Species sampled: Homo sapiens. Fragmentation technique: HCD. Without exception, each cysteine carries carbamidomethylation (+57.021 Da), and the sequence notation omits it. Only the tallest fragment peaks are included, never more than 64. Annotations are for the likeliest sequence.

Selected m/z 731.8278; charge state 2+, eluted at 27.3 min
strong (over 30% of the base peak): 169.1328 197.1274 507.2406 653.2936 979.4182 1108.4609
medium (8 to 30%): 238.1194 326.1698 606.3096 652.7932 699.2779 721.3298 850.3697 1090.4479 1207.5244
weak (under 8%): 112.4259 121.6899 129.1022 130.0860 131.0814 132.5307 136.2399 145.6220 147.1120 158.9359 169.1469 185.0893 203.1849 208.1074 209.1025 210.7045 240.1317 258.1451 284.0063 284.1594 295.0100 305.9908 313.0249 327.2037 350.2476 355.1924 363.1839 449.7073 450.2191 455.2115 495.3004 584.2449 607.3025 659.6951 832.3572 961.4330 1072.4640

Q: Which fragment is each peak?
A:
  147.1120 y1 +K
  363.1839 y3 +SE
  450.2191 y4 +S
  507.2406 y5 +G
  606.3096 y6 +V
  721.3298 y7 +D
  850.3697 y8 +E
  979.4182 y9 +E
  1108.4609 y10 +E
  1207.5244 y11 +V
  652.7932 y12²⁺ +P
  355.1924 b4
  129.1022 y1-H2O
  130.0860 y1-NH3
  258.1451 y2-H2O
  832.3572 y8-H2O
  1090.4479 y10-H2O
  238.1194 b3-H2O
  131.0814 a2
  327.2037 a4
  169.1328 internal PV-CO
  185.0893 internal SP
  197.1274 internal PV
  284.1594 internal SPV
  326.1698 internal PVE
  455.2115 internal PVEE
  699.2779 internal PVEEED
  653.2936 y12²⁺+i

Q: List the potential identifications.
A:
  ASPVEEEDVGSSEK	0.99

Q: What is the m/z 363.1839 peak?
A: That's y3 at m/z 363.1839, in other words the last 3 residues (SEK), charge 1+.

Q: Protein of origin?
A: Tripartite motif-containing protein 16 (TRIM16, O95361), residues 37 to 50.

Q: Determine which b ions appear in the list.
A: b4.